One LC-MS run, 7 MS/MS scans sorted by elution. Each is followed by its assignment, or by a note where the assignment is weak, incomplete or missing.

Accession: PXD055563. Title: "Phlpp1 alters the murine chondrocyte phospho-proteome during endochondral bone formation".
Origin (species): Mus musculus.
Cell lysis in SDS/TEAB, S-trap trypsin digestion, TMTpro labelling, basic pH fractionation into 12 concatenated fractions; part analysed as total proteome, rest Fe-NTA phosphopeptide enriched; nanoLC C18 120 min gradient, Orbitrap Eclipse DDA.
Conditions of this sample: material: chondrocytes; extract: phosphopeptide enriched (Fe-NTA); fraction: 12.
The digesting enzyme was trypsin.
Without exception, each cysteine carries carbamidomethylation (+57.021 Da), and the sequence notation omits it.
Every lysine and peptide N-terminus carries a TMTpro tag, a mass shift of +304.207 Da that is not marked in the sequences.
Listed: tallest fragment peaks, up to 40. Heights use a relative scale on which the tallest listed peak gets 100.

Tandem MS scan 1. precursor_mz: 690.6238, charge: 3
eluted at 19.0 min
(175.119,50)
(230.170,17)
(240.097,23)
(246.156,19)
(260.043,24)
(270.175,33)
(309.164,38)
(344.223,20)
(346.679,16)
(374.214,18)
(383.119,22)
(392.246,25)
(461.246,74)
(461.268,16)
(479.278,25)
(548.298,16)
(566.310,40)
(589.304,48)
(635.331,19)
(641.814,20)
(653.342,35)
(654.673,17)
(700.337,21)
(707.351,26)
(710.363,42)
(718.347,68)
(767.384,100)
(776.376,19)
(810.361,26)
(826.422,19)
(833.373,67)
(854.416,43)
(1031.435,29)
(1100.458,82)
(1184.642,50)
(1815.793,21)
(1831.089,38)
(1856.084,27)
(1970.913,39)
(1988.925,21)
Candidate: SSSSGGSSS[Phospho]EDEQSQAR [85%]; alternatively SSSSGGSS[Phospho]SEDEQSQAR [15%]
Elemental formula: C69[13C]7H126N23[15N]2O40P
Theoretical neutral mass: 2068.8507 Da
Bonds covered: 14 of 16
Fragment assignments for the first candidate: {"175.119": "y1", "246.156": "y2", "374.214": "y3", "392.246": "b1", "461.246": "y4", "461.268": "b2-18", "479.278": "b2", "548.298": "b3-18", "566.310": "b3", "589.304": "y5", "635.331": "b4-18", "653.342": "b4", "700.337": "y6-18", "710.363": "b5", "718.347": "y6", "767.384": "b6", "826.422": "a7", "833.373": "y7", "854.416": "b7", "1031.435": "y9-98"}

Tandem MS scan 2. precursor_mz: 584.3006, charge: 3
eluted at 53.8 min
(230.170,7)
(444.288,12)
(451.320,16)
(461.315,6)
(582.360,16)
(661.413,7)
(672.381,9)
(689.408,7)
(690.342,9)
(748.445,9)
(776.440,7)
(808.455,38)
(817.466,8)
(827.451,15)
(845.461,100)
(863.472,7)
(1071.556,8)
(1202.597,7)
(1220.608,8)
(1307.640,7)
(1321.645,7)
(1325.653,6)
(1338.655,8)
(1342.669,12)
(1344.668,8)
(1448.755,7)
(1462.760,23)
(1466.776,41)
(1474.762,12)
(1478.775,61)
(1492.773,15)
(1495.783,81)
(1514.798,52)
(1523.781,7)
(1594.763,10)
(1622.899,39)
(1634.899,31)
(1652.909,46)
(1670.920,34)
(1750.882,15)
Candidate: RPMSS[Phospho]PEMK [98%]
Elemental formula: C59[13C]14H126N15[15N]4O23PS2
Theoretical neutral mass: 1749.8804 Da
Bonds covered: 6 of 8
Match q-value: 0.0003
Fragment assignments: {"451.320": "y1", "461.315": "b1", "582.360": "y2", "661.413": "a3", "672.381": "b3-17", "689.408": "b3", "748.445": "a4", "776.440": "b4", "808.455": "y4", "845.461": "b5-98", "1071.556": "b7-98", "1202.597": "b8-98", "1750.882": "precursor"}

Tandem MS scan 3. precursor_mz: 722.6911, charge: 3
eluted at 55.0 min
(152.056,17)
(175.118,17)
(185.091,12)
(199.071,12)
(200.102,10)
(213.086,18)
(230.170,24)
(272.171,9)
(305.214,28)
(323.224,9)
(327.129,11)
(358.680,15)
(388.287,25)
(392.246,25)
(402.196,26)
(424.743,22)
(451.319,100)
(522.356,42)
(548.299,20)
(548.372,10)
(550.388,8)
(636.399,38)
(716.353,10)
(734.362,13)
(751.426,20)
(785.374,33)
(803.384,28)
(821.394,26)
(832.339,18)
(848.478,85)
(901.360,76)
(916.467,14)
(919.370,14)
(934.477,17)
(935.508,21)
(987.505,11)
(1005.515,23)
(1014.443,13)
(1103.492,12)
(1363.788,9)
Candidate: SSS[Phospho]GESLAQSPDNAK [55%]; alternatively SS[Phospho]SGESLAQSPDNAK [45%]
Fragment assignments for the first candidate: {"185.091": "SP internal", "200.102": "AQ internal", "213.086": "PD internal", "305.214": "whole tag", "327.129": "PDN internal", "392.246": "b1", "424.743": "y5(2+)", "451.319": "y1", "522.356": "y2", "548.299": "b3-98", "636.399": "y3", "734.362": "b5-98", "751.426": "y4", "821.394": "b6-98", "832.339": "b5", "848.478": "y5", "901.360": "b6-18", "919.370": "b6", "934.477": "b7-98", "935.508": "y6", "1005.515": "b8-98", "1014.443": "b7-18", "1103.492": "b8"}

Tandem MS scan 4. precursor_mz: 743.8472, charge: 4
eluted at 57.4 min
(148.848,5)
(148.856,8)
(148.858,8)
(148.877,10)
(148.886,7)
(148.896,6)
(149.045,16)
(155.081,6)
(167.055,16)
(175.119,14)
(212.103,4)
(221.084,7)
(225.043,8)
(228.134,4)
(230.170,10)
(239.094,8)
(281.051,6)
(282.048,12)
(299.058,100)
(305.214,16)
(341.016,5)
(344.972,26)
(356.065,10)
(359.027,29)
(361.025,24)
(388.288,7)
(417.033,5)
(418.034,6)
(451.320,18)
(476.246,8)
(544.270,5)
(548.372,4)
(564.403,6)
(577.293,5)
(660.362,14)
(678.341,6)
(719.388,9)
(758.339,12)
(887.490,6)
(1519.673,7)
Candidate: S[Phospho]TGQLNVNPGTPGSGGGGGGSGNTTTAER [55%]; alternatively ST[Phospho]GQLNVNPGTPGSGGGGGGSGNTTTAER [35%]
Fragment assignments for the first candidate: {"175.119": "y1", "305.214": "whole tag", "476.246": "y4", "577.293": "y5", "660.362": "b4-98", "678.341": "y6", "758.339": "b4", "887.490": "b6-98", "1519.673": "y18"}

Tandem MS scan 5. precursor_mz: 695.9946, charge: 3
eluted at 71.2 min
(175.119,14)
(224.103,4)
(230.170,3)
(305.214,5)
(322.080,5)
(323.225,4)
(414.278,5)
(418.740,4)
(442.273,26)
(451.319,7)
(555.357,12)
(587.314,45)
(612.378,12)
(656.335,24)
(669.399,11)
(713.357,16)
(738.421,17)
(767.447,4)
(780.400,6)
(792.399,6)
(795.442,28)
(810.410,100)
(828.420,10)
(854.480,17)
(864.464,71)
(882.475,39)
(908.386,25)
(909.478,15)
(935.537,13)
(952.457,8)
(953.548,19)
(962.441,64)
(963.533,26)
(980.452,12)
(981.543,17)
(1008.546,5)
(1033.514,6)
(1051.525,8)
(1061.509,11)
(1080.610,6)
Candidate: HLGGS[Phospho]GSVVPGS[Phospho]PSLDR [90%]; alternatively HLGGSGS[Phospho]VVPGS[Phospho]PSLDR [5%]
Elemental formula: C76[13C]7H139N23[15N]2O33P2
Theoretical neutral mass: 2084.9618 Da
Bonds covered: 8 of 16
Fragment assignments for the first candidate: {"175.119": "y1", "305.214": "whole tag", "322.080": "PGS[Phospho] internal", "414.278": "a1", "442.273": "b1", "555.357": "b2", "587.314": "y5", "612.378": "b3", "656.335": "y6-98", "669.399": "b4", "713.357": "y7-98", "738.421": "b5-98", "795.442": "b6-98", "810.410": "y8-98", "882.475": "b7-98", "908.386": "y8", "909.478": "y9-98", "952.457": "a7", "962.441": "b7-18", "980.452": "b7", "981.543": "b8-98", "1008.546": "y10-98", "1061.509": "b8-18", "1080.610": "b9-98"}

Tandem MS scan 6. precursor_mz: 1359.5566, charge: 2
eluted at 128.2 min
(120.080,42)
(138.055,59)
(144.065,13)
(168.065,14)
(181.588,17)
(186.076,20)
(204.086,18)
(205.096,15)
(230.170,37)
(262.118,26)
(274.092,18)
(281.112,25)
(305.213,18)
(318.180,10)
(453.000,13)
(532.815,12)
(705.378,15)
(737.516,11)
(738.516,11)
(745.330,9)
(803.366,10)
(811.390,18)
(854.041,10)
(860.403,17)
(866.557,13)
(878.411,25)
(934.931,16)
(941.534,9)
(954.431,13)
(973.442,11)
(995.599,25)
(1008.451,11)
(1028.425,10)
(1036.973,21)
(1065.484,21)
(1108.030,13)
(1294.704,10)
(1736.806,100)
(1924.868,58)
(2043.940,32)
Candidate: KEES[Phospho]EES[Phospho]DDDMGFGLFD [90%]
Elemental formula: C97[13C]14H168N20[15N]4O48P2S
Theoretical neutral mass: 2717.0990 Da
Bonds covered: 4 of 16
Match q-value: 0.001
Fragment assignments: {"120.080": "Imm-F", "281.112": "y2", "305.213": "whole tag", "737.516": "b1", "866.557": "b2", "995.599": "b3"}

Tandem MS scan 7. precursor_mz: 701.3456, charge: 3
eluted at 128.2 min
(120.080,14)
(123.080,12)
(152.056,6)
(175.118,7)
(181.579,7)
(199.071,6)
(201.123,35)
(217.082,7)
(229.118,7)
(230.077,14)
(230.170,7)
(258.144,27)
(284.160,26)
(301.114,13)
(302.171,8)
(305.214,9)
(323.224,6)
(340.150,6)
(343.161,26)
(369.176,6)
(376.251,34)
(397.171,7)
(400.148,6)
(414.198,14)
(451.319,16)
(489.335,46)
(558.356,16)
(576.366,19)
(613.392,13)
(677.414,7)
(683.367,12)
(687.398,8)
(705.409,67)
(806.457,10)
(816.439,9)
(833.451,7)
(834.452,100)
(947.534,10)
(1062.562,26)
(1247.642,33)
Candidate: AISEELDNALNDITS[Phospho]L [90%]; alternatively AISEELDNALNDIT[Phospho]SL [5%]
Elemental formula: C80[13C]7H146N19[15N]2O36P
Theoretical neutral mass: 2101.0153 Da
Bonds covered: 9 of 15
Fragment assignments for the first candidate: {"199.071": "SE-18 internal", "201.123": "y2-98", "217.082": "SE internal", "229.118": "LD internal", "230.077": "DN internal", "301.114": "DNA internal", "302.171": "y3-98", "305.214": "whole tag", "343.161": "LDN internal", "376.251": "b1", "400.148": "y3", "414.198": "LDNA internal", "489.335": "b2", "558.356": "b3-18", "576.366": "b3", "677.414": "a4", "687.398": "b4-18", "705.409": "b4", "806.457": "a5", "816.439": "b5-18", "834.452": "b5", "947.534": "b6", "1062.562": "b7", "1247.642": "b9"}